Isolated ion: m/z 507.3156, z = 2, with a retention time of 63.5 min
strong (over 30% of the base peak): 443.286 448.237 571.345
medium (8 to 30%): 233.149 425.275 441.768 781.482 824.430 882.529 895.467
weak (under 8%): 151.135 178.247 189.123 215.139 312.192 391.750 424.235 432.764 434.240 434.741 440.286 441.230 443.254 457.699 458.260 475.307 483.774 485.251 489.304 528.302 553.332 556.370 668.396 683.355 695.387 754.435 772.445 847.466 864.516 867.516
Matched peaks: 233.149 [y2], 443.286 [y4], 556.370 [y5], 772.445 [y7], 458.260 [b4], 571.345 [b5], 668.396 [b6], 781.482 [b7], 882.529 [b8], 441.768 [b8++], 215.139 [y2-H2O], 425.275 [y4-H2O], 754.435 [y7-H2O], 867.516 [y8-H2O], 312.192 [b3-NH3], 441.230 [b4-NH3], 553.332 [b5-H2O], 864.516 [b8-H2O], 432.764 [b8-H2O++]
Peptide: KLSEIPLTL (prob. 99%)
Calculated monoisotopic mass: 1012.6168 Da | Precursor error: -0.2 ppm | Matched intensity: 74% | Bond coverage: 6 of 8 | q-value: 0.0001 | Protein match: Tyrosine-protein kinase BAZ1B (BAZ1B, Q9UIG0) | Protein's organism: Homo sapiens | Residues whose order the peaks leave open: K1-L2, S3-E4
Probable second peptide in the scan: SHLFPLEAV, charge 2, m/z 506.78; its peaks: 189.123 [y2], 485.251 [b4], 528.302 [y5], 695.387 [b6], 824.430 [b7], 895.467 [b8]

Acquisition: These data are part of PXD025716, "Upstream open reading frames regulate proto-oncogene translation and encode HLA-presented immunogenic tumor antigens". The sample was obtained from Homo sapiens. Recorded for this sample: material: CD34-enriched hematopoietic progenitor cells from mobilized blood; clinical group: benign (no hematological malignancy); extract: HLA class I peptides (W6/32 immunoaffinity); method: nano-LC-MS/MS, Orbitrap Fusion Lumos, CID, positive. Peptides analyzed as is, no protease digest. Fragmentation mode: CID.